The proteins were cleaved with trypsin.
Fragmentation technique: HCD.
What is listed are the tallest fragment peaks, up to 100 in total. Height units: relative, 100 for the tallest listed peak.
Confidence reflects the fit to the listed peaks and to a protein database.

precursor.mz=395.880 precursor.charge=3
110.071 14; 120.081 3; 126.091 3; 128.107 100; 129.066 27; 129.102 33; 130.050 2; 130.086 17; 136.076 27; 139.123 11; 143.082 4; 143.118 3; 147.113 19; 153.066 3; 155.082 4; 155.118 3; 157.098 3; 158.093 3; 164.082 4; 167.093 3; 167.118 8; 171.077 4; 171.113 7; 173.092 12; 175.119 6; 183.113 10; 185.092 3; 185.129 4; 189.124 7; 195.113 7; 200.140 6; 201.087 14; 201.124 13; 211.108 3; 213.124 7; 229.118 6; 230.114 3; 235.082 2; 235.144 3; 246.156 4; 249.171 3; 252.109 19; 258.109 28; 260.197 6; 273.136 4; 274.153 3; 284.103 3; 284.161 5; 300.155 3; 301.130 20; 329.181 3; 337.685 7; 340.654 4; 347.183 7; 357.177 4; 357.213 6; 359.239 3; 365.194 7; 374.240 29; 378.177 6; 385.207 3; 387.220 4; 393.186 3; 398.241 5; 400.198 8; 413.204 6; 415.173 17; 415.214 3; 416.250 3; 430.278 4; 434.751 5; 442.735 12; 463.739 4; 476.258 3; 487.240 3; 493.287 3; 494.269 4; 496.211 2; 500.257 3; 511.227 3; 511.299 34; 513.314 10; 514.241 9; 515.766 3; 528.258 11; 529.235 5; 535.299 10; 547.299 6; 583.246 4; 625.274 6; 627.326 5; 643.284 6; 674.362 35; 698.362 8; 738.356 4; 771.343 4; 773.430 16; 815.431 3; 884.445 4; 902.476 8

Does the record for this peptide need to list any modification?
Affirmative: acetylation on the N-terminus.

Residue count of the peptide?
The peptide is 10 residues long.

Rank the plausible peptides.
{"(ac)-IGAEVYHNLK": 0.99}

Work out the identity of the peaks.
110.071 -> H immonium, 128.107 -> a1, 129.066 -> internal GA, 129.102 -> y1-H2O, 130.086 -> y1-NH3, 136.076 -> Y immonium, 147.113 -> y1, 173.092 -> internal AE-CO, 185.129 -> a2, 195.113 -> b2-H2O, 201.087 -> internal AE, 201.124 -> internal EV-CO, 211.108 -> internal EV-H2O, 213.124 -> b2, 229.118 -> internal EV, 252.109 -> internal HN, 258.109 -> internal GAE, 260.197 -> y2, 273.136 -> internal YH-CO, 284.161 -> b3, 300.155 -> internal AEV, 301.130 -> internal YH, 337.685 -> y5++, 357.177 -> internal GAEV, 357.213 -> y3-NH3, 365.194 -> internal HNL, 374.240 -> y3, 385.207 -> a4, 387.220 -> y6++, 400.198 -> internal VYH, 413.204 -> b4, 415.173 -> internal YHN, 442.735 -> y7-H2O++, 493.287 -> y4-H2O, 511.299 -> y4, 514.241 -> internal VYHN, 515.766 -> y9++, 528.258 -> internal YHNL, 674.362 -> y5, 773.430 -> y6, 902.476 -> y7